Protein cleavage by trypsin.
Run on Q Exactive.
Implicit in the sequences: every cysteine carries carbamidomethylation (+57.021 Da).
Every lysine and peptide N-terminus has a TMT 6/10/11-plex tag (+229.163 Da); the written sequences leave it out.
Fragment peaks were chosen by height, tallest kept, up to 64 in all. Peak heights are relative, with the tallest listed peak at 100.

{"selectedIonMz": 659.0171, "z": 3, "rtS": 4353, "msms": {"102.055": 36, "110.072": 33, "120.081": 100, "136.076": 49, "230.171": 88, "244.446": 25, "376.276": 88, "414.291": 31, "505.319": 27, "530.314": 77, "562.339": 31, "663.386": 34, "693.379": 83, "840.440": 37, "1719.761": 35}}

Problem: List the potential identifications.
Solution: SVNYFEEITTGEK
How sure: 0.99

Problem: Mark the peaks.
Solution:
* 102.055 = E immonium
* 120.081 = F immonium
* 136.076 = Y immonium
* 230.171 = intact tag
* 376.276 = y1
* 505.319 = y2
* 530.314 = b3
* 562.339 = y3
* 663.386 = y4
* 693.379 = b4
* 840.440 = b5

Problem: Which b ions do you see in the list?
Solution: b3, b4 and b5.

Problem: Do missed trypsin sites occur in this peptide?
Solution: None.

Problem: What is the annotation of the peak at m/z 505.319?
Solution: The signal at m/z 505.319 is annotated y2: the last 2 residues (EK), charge 1+.